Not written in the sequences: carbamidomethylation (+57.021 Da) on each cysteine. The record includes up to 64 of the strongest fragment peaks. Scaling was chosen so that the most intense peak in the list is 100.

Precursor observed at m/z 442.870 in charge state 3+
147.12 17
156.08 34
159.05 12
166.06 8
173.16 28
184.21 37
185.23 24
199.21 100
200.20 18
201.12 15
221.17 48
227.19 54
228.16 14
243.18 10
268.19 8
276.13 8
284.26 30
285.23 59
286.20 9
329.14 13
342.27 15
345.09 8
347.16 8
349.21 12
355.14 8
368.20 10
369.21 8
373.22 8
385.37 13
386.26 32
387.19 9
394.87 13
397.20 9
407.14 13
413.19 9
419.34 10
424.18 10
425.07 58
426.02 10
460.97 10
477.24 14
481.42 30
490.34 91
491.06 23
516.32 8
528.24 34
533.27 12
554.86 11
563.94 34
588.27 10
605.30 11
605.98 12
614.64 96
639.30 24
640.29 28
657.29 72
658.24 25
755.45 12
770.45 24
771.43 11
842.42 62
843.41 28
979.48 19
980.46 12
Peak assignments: 147.12 -> y1 +K, 276.13 -> y2 +E, 477.24 -> y4 +SN, 640.29 -> y5 +Y, 755.45 -> y6 +D, 842.42 -> y7 +S, 979.48 -> y8 +H, 490.34 -> y8^2+, 563.94 -> y9^2+ +F, 614.64 -> y10^2+ +T, 243.18 -> b4^2+, 373.22 -> y3-17, 173.16 -> a2, 843.41 -> y7 iso1, 980.46 -> y8 iso1
Candidate: VTFHSDYSNEK (0.99)
Mods: none
Calculated mass: 1325.5888 Da
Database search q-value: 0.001
Neutral mass: 1325.588 Da

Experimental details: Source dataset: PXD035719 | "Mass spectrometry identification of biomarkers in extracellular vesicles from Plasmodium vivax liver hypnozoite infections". Plasma EVs isolated by size-exclusion chromatography, digested with PreOmics kit, analysed on EASY-nLC 1200 with Orbitrap Fusion Lumos, DDA, 90 min gradient. The sample: material: plasma extracellular vesicles. Peptides were generated by digestion with trypsin. Instrument used: Orbitrap Fusion Lumos. Fragmentation used: HCD. The fragment scans are low resolution (about ±0.5 m/z).